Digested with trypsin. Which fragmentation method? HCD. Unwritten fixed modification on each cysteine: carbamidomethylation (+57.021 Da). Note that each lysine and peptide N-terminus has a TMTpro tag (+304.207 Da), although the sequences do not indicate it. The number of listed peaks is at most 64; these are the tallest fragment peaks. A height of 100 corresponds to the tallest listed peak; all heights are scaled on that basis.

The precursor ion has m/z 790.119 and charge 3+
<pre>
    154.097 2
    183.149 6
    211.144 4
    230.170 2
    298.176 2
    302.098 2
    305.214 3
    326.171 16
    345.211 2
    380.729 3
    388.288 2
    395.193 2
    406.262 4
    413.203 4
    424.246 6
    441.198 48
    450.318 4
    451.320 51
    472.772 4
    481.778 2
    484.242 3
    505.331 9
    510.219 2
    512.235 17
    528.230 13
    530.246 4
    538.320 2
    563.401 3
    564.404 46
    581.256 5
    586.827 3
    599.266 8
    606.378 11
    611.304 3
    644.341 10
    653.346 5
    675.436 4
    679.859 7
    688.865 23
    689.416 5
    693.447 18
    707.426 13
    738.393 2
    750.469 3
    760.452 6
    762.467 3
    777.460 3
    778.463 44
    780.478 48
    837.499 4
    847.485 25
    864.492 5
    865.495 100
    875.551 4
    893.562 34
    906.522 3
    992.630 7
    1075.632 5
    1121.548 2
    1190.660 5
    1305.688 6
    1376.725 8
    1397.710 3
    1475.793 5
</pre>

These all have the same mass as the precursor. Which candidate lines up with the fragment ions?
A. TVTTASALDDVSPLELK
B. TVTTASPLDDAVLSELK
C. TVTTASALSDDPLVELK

Best fit: B
Matched fragment ions of the b and y series: 9 for A, 17 for B and 9 for C.

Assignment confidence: 99%
Marked peaks: 865.495 b6; 451.320 y1; 441.198 internal PLDD; 780.478 y4; 564.404 y2; 778.463 b5; 893.562 y5; 847.485 b6-H2O; 693.447 y3; 512.235 internal PLDDA; 326.171 internal PLD; 707.426 b4; 606.378 b3; 505.331 b2; 1376.725 b11; 992.630 y6; 183.149 internal PL-CO; 1305.688 b10; 760.452 b5-H2O; 1475.793 b12; 689.416 b4-H2O; 1190.660 b9; 1075.632 b8; 211.144 internal PL; 837.499 a6; 413.203 internal SPLD; 675.436 y3-H2O; 406.262 b1; 875.551 y5-H2O; 611.304 internal PLDDAV; 305.214 intact tag; 750.469 a5; 762.467 y4-H2O; 302.098 internal DDA; 298.176 internal SPL